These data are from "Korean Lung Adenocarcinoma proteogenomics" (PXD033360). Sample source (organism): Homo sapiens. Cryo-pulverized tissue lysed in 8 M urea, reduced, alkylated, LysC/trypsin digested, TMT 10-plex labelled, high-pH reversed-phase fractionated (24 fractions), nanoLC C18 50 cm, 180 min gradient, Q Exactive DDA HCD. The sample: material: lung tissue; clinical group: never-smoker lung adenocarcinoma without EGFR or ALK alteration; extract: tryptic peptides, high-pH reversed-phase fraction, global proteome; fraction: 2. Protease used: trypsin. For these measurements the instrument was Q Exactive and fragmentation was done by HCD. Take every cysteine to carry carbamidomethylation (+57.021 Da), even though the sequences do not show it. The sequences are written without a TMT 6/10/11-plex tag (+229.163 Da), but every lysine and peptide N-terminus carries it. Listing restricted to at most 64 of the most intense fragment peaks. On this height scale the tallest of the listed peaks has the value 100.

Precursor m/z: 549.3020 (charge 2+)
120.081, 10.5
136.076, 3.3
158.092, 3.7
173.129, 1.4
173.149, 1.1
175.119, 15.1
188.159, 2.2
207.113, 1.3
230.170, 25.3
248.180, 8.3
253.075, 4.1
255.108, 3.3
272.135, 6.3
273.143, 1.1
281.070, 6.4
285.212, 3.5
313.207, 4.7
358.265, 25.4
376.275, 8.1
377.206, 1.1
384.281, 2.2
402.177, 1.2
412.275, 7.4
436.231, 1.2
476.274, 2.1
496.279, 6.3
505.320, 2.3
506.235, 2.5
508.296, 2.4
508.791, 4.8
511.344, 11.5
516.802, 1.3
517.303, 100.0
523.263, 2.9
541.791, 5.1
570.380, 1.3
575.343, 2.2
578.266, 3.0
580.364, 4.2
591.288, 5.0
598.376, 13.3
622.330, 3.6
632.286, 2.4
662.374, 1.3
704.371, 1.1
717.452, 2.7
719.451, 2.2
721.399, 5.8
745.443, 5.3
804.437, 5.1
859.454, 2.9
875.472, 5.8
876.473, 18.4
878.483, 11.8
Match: M[Oxidation]VVSFNR 99%
Mods: oxidation on M1
Elemental formula: C45[13C]4H81N12[15N]O13S
Theoretical neutral mass: 1096.5902 Da
Bonds covered: 5 of 6
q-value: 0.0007
Measured neutral mass: 1096.589 Da
Marked peaks: 120.081 is imm. F; 158.092 is y1-NH3; 175.119 is y1; 230.170 is cleaved tag; 272.135 is y2-NH3; 377.206 is b1; 412.275 is b2-CH4SO; 436.231 is y3; 476.274 is b2; 506.235 is y4-NH3; 511.344 is b3-CH4SO; 517.303 is p-CH4SO++; 523.263 is y4; 575.343 is b3; 598.376 is b4-CH4SO; 622.330 is y5; 662.374 is b4; 704.371 is y6-NH3; 721.399 is y6; 745.443 is b5-CH4SO